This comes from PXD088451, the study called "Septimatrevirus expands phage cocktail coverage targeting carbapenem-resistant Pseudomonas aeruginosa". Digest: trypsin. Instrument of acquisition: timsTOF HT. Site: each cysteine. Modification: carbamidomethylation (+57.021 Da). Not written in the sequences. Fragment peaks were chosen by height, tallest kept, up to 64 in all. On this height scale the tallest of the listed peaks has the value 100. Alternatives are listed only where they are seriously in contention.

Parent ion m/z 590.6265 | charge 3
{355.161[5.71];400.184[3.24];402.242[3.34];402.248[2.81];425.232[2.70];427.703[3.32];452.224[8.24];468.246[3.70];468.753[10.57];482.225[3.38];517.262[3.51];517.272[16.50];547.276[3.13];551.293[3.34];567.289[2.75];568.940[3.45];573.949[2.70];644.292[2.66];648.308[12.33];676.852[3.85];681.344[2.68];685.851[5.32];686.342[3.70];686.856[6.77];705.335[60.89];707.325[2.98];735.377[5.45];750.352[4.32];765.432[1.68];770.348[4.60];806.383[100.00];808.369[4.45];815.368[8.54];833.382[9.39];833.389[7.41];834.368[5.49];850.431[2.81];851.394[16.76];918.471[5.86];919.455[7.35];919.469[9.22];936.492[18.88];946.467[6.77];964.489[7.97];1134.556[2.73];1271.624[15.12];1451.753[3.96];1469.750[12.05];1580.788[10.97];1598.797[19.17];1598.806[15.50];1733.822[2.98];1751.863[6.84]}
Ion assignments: 402.248 [y3], 517.272 [y4], 648.308 [y5], 705.335 [y6], 806.383 [y7], 919.469 [y8], 1134.556 [y10], 1271.624 [y11], 685.851 [y12++], 1469.750 [y13], 735.377 [y13++], 1598.797 [y14], 400.184 [b4], 750.352 [b7], 851.394 [b8], 964.489 [b9], 676.852 [y12-H2O++], 1451.753 [y13-H2O], 1580.788 [y14-H2O], 482.225 [b5-NH3], 833.389 [b8-H2O], 834.368 [b8-NH3], 946.467 [b9-H2O], 936.492 [a9], 452.224 [int VHNT]
Best match: GNEVVHNTITGMDNIR (confidence 99%)
Modifications: none; Calculated mass: 1768.8526 Da; Share of listed intensity explained: 73%; Residues the ladder does not order: G1-N2, N14-R16